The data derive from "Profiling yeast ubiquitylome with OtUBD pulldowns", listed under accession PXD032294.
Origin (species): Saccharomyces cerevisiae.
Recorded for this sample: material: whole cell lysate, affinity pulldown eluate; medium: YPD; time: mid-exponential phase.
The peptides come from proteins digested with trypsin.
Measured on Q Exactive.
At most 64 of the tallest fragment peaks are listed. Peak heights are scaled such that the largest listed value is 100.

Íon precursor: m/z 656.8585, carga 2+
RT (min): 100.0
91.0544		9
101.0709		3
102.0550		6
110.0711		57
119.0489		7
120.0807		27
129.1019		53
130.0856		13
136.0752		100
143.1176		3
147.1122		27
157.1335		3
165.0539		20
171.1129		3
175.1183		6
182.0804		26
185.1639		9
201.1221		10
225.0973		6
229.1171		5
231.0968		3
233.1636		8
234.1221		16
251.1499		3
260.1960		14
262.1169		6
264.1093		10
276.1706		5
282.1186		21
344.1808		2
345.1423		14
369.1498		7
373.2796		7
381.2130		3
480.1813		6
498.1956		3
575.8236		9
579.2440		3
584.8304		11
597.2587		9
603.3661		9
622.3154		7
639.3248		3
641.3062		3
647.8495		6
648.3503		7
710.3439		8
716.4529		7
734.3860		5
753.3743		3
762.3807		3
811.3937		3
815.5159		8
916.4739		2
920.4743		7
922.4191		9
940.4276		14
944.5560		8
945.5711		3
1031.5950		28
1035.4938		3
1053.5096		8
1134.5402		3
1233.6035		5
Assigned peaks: 147.1122 = y1+, 260.1960 = y2+, 373.2796 = y3+, 603.3661 = y5+, 716.4529 = y6+, 815.5159 = y7+, 944.5560 = y8+, 1031.5950 = y9+, 584.8304 = y10++, 282.1186 = b3+, 369.1498 = b4+, 498.1956 = b5+, 597.2587 = b6+, 710.3439 = b7+, 811.3937 = b8+, 940.4276 = b9+, 1053.5096 = b10+, 129.1019 = y1-H2O+, 130.0856 = y1-NH3+, 575.8236 = y10-H2O++, 264.1093 = b3-H2O+, 480.1813 = b5-H2O+, 579.2440 = b6-H2O+, 922.4191 = b9-H2O+, 647.8495 = parent-H2O++, 201.1221 = int(EV-CO), 225.0973 = int(HS), 229.1171 = int(EV), 231.0968 = int(TE), 344.1808 = int(ITE), 102.0550 = imm E, 110.0711 = imm H, 648.3503 = parent-H2O++ isotope
Putative peptide: SGHSEVITELLK 99%
Formula: C57H97N15O20 | Monoisotopic mass: 1311.7034 Da | Matched intensity: 56% | Cleavages seen: 10 of 11 | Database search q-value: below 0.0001 | Species: Saccharomyces cerevisiae | Observed mass: 1311.702 Da | Residues the ladder does not order: S1-G2